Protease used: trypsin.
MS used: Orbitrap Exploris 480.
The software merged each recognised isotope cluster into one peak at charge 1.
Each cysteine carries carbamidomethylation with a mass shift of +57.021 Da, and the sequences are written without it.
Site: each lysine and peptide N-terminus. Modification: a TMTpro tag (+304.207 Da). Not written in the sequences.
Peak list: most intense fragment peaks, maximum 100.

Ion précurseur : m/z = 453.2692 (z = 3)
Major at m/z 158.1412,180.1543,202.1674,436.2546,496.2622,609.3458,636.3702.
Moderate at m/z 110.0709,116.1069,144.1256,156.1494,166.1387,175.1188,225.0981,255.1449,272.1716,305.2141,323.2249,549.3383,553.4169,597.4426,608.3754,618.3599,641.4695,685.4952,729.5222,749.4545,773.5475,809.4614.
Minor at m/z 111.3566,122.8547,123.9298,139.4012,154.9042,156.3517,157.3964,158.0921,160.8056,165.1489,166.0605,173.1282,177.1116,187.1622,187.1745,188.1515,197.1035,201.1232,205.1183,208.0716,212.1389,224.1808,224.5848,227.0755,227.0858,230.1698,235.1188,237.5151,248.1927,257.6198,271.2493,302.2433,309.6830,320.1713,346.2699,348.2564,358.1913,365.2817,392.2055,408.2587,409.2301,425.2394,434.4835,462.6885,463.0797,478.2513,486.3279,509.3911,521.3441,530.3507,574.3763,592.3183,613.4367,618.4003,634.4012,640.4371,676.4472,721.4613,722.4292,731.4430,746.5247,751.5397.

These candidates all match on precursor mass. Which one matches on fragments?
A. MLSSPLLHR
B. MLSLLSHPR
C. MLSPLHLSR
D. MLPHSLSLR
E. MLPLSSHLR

B, that is, MLSLLSHPR.

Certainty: 99%
Annotated peaks: 496.2622 (y4) | 636.3702 (b3) | 436.2546 (b1) | 609.3458 (y5) | 272.1716 (y2) | 618.3599 (b3-H2O) | 549.3383 (b2) | 749.4545 (b4) | 110.0709 (imm. H) | 255.1449 (y2-NH3) | 809.4614 (y7) | 175.1188 (y1) | 305.2141 (intact tag) | 608.3754 (a3) | 225.0981 (SH internal) | 409.2301 (y3) | 408.2587 (a1) | 722.4292 (y6) | 721.4613 (a4) | 173.1282 (LS-CO internal) | 205.1183 (y3 2+) | 392.2055 (y3-NH3) | 478.2513 (y4-H2O) | 235.1188 (HP internal) | 592.3183 (y5-NH3) | 201.1232 (LS internal) | 731.4430 (b4-H2O) | 521.3441 (a2) | 197.1035 (SH-CO internal) | 158.0921 (y1-NH3)